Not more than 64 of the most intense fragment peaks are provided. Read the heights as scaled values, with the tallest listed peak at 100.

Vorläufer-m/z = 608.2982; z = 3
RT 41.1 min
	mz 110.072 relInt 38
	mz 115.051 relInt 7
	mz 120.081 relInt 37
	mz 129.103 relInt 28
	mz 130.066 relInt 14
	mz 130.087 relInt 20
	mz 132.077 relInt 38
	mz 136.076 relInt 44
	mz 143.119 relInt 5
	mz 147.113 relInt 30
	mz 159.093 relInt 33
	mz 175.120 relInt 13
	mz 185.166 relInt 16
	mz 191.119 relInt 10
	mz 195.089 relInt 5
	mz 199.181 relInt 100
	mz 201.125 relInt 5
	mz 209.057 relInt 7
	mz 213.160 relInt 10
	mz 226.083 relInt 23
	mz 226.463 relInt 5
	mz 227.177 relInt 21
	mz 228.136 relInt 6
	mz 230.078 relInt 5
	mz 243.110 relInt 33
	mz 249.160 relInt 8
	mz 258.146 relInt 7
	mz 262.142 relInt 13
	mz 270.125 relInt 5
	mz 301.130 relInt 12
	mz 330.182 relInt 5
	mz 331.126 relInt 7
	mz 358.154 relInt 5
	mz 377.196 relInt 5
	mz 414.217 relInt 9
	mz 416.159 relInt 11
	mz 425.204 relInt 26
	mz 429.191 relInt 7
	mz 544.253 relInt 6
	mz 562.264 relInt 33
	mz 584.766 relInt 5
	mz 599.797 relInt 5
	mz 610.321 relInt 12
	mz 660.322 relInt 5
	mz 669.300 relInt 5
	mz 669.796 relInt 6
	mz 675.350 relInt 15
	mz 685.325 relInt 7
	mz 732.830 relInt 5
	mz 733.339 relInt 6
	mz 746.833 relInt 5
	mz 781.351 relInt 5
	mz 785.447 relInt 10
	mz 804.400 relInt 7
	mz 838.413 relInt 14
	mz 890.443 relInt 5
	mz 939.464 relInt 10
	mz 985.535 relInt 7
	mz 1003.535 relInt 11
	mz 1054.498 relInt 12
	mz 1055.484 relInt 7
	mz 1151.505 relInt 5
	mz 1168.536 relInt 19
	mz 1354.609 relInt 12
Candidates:
#1 LINQWNDTYLHYDK: 99%
Precursor mass error: +2.3 ppm; Share of listed intensity explained: 65%; Bond coverage: 11 of 13; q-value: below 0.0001; Neutral mass: 1821.873 Da
Peak labels:
	mz 110.072 relInt 38 assignment imm. H
	mz 115.051 relInt 7 assignment ?
	mz 120.081 relInt 37 assignment ?
	mz 129.103 relInt 28 assignment y1-H2O
	mz 130.066 relInt 14 assignment ?
	mz 130.087 relInt 20 assignment y1-NH3
	mz 132.077 relInt 38 assignment ?
	mz 136.076 relInt 44 assignment imm. Y
	mz 143.119 relInt 5 assignment ?
	mz 147.113 relInt 30 assignment y1
	mz 159.093 relInt 33 assignment imm. W
	mz 175.120 relInt 13 assignment ?
	mz 185.166 relInt 16 assignment ?
	mz 191.119 relInt 10 assignment ?
	mz 195.089 relInt 5 assignment ?
	mz 199.181 relInt 100 assignment a2
	mz 201.125 relInt 5 assignment ?
	mz 209.057 relInt 7 assignment ?
	mz 213.160 relInt 10 assignment ?
	mz 226.083 relInt 23 assignment ?
	mz 226.463 relInt 5 assignment ?
	mz 227.177 relInt 21 assignment b2
	mz 228.136 relInt 6 assignment int IN
	mz 230.078 relInt 5 assignment int ND
	mz 243.110 relInt 33 assignment int NQ
	mz 249.160 relInt 8 assignment ?
	mz 258.146 relInt 7 assignment ?
	mz 262.142 relInt 13 assignment y2
	mz 270.125 relInt 5 assignment ?
	mz 301.130 relInt 12 assignment int WN
	mz 330.182 relInt 5 assignment ?
	mz 331.126 relInt 7 assignment int NDT
	mz 358.154 relInt 5 assignment ?
	mz 377.196 relInt 5 assignment ?
	mz 414.217 relInt 9 assignment int YLH
	mz 416.159 relInt 11 assignment int WND
	mz 425.204 relInt 26 assignment y3
	mz 429.191 relInt 7 assignment int NQW
	mz 544.253 relInt 6 assignment y4-H2O
	mz 562.264 relInt 33 assignment y4
	mz 584.766 relInt 5 assignment y9(2+)
	mz 599.797 relInt 5 assignment ?
	mz 610.321 relInt 12 assignment ?
	mz 660.322 relInt 5 assignment ?
	mz 669.300 relInt 5 assignment y10-NH3(2+)
	mz 669.796 relInt 6 assignment y10-NH3(2+)+i
	mz 675.350 relInt 15 assignment y5
	mz 685.325 relInt 7 assignment ?
	mz 732.830 relInt 5 assignment y11-H2O(2+)
	mz 733.339 relInt 6 assignment ?
	mz 746.833 relInt 5 assignment ?
	mz 781.351 relInt 5 assignment ?
	mz 785.447 relInt 10 assignment ?
	mz 804.400 relInt 7 assignment ?
	mz 838.413 relInt 14 assignment y6
	mz 890.443 relInt 5 assignment ?
	mz 939.464 relInt 10 assignment y7
	mz 985.535 relInt 7 assignment ?
	mz 1003.535 relInt 11 assignment ?
	mz 1054.498 relInt 12 assignment y8
	mz 1055.484 relInt 7 assignment ?
	mz 1151.505 relInt 5 assignment y9-NH3
	mz 1168.536 relInt 19 assignment y9
	mz 1354.609 relInt 12 assignment y10

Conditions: Cleaved with trypsin. Precursors were fragmented using HCD.